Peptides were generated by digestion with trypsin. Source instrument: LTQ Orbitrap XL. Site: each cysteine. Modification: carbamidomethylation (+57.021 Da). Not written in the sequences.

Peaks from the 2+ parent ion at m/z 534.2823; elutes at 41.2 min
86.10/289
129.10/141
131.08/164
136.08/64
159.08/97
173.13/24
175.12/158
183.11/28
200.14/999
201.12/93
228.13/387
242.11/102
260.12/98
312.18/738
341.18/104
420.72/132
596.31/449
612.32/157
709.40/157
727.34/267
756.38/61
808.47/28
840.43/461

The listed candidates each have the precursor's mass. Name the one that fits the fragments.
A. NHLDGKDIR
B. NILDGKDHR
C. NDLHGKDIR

B - NILDGKDHR. The counts of b and y ions that match are 1 for A, 8 for B and 1 for C.

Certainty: almost certain
Assignments: 200.14 is a2, 312.18 is y2, 840.43 is y7, 228.13 is b2, 86.10 is immonium L/I, 727.34 is y6, 175.12 is y1, 612.32 is y5, 420.72 is y7²⁺, 756.38 is b7